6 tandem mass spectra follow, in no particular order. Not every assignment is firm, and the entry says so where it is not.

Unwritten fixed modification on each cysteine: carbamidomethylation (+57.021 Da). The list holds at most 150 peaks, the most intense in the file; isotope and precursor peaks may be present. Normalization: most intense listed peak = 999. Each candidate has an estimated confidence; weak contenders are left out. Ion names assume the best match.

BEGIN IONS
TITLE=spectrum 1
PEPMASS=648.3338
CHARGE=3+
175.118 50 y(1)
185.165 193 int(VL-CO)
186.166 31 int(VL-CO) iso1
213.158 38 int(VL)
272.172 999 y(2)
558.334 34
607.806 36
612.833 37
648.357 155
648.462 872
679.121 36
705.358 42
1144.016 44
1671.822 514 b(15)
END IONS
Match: FDAEGRPRPGFVLNDPR (tentative)
Measured neutral mass: 1941.980 Da

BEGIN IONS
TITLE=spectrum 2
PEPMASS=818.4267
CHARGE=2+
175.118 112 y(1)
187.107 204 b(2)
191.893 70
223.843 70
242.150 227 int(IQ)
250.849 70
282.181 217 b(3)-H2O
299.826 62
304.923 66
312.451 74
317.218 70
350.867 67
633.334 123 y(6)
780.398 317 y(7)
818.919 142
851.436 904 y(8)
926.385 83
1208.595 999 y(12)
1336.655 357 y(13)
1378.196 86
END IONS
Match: VSIQGNSVAFGSAKDR (good)
Modifications: none | Calculated monoisotopic mass: 1634.8376 Da | Backbone bonds with an ion: 7 of 15 | Measured neutral mass: 1634.839 Da

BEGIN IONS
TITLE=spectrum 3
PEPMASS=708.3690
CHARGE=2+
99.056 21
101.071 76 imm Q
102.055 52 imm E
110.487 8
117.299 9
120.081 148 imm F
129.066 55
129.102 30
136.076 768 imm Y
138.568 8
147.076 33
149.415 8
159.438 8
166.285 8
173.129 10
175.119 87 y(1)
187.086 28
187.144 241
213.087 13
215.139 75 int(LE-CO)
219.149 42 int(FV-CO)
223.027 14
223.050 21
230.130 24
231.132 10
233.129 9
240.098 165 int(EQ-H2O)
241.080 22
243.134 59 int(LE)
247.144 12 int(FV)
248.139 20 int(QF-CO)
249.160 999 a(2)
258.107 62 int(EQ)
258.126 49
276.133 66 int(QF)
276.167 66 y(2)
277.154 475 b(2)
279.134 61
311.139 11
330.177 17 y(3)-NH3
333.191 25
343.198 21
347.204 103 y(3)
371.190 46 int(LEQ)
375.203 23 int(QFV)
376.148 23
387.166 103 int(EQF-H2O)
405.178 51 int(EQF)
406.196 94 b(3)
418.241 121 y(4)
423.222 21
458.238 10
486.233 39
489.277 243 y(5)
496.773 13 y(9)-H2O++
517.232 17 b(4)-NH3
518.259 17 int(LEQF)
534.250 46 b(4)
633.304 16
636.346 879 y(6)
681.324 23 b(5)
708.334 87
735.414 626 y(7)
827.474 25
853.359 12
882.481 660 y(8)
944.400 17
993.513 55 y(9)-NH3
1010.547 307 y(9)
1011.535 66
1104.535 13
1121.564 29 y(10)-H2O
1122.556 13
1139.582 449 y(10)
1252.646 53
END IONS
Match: YLEQFVFAAATR (firm)
Modifications: none | Calculated monoisotopic mass: 1414.7245 Da | Backbone bonds with an ion: 10 of 11 | Measured neutral mass: 1414.723 Da

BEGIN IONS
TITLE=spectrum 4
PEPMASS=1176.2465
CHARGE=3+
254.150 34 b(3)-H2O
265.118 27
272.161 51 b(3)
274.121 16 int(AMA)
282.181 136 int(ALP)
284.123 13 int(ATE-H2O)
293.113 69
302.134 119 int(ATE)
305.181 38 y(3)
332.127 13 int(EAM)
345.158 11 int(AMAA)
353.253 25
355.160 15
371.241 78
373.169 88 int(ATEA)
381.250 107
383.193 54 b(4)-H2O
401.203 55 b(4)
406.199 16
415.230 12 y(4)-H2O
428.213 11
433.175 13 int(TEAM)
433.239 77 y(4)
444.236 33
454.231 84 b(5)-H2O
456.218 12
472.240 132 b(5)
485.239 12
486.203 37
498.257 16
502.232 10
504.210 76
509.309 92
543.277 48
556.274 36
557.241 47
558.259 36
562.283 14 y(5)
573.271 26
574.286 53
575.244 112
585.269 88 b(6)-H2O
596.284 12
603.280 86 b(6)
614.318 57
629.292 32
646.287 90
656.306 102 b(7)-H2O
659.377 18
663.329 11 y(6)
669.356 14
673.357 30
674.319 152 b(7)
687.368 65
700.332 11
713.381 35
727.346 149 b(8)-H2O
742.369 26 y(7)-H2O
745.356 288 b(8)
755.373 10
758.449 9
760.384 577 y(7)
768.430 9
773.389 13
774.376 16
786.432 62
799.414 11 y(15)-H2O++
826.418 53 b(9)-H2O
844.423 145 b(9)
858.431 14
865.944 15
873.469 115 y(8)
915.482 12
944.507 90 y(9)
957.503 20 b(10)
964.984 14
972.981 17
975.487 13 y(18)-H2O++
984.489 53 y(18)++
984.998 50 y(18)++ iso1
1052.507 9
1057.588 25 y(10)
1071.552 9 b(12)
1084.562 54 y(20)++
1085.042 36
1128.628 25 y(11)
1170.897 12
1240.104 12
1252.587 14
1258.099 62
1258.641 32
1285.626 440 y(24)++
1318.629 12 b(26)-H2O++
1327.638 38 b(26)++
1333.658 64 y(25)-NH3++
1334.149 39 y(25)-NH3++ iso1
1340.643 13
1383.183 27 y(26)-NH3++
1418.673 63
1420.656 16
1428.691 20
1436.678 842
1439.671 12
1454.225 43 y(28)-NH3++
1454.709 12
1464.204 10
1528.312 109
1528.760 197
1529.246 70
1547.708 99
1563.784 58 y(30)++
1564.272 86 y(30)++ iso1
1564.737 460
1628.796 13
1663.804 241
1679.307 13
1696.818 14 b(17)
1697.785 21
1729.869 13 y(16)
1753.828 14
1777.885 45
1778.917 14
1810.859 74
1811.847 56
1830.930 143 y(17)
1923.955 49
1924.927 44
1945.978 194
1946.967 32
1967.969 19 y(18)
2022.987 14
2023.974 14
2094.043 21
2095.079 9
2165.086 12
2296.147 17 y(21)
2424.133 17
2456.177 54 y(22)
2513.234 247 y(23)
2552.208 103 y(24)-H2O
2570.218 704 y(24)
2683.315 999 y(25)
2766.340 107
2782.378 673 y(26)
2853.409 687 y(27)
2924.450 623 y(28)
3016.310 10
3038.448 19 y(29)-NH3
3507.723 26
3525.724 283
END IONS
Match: VATEAMAAVLGGCQSLHTNSRDEALALPTEQSAK (firm)
Modifications: only the fixed ones | Calculated monoisotopic mass: 3525.7192 Da | Backbone bonds with an ion: 24 of 33 | Measured neutral mass: 3525.718 Da

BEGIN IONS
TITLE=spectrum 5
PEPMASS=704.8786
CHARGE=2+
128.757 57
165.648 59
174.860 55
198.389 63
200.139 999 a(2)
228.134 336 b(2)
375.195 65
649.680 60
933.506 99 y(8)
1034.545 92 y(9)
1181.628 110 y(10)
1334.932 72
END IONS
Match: NIFTDALCTLLK (good)
Modifications: only the fixed ones | Calculated monoisotopic mass: 1407.7432 Da | Backbone bonds with an ion: 3 of 11 | Measured neutral mass: 1407.743 Da

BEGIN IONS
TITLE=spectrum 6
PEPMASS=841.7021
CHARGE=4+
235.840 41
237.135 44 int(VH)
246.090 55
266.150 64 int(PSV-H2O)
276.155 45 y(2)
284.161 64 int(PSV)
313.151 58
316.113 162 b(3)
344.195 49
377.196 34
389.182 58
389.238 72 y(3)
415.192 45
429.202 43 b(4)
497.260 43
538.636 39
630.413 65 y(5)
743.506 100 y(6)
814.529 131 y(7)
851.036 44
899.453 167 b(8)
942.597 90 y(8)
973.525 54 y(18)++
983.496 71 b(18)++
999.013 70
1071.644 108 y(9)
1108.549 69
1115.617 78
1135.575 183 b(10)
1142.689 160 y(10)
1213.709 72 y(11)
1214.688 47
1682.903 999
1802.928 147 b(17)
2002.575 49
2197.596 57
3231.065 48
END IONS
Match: AEDLLNKDVHPSVIVDGYNAAAEQALKLLEK (firm)
Modifications: none | Calculated monoisotopic mass: 3362.7722 Da | Backbone bonds with an ion: 16 of 30 | Measured neutral mass: 3362.779 Da

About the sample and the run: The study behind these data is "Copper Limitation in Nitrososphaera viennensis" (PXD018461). Sampled organism(s): Nitrososphaera viennensis EN76. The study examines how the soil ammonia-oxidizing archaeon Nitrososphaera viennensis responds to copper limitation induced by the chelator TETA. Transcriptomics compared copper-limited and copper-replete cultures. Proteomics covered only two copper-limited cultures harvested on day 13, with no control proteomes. For digestion, trypsin was used. Instrument of acquisition: Q Exactive Plus. Multiply charged fragments may be listed at their singly charged m/z, since the data were charge-deconvoluted.